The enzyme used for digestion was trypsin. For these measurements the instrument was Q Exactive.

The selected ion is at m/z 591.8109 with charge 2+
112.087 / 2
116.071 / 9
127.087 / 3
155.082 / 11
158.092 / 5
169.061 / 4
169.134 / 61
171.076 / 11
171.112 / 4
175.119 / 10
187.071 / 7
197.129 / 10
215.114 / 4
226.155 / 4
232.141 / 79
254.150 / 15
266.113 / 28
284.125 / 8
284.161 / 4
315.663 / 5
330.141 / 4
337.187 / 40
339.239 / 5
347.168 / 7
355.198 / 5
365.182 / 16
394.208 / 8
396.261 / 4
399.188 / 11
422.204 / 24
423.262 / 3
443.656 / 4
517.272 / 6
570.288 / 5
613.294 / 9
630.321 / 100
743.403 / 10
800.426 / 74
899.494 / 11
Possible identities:
1. EGPVGIP[+15.9949]GIDGR (confidence 45%)
2. EGPVGLP[+15.9949]GIDGR (confidence 45%)
Leucine and isoleucine cannot be told apart here.
Peak assignments (first sequence): {"Imm-R-NH3": 112.087, "internal GP-CO": 127.087, "internal GP": 155.082, "y1-NH3": 158.092, "b2-H2O": 169.061, "internal PV-CO": 169.134, "internal P[+15.9949]G": 171.076, "internal GI": 171.112, "y1": 175.119, "b2": 187.071, "internal PV": 197.129, "y2-NH3": 215.114, "y2": 232.141, "internal GPV": 254.150, "b3-H2O": 266.113, "b3": 284.125, "internal GIP[+15.9949]": 284.161, "y6(2+)": 315.663, "y3-NH3": 330.141, "y3": 347.168, "b4-H2O": 365.182, "internal P[+15.9949]GID": 399.188, "b5-H2O": 422.204, "y5": 517.272, "y6-NH3": 613.294, "y6": 630.321, "y7": 743.403, "y8": 800.426, "y9": 899.494}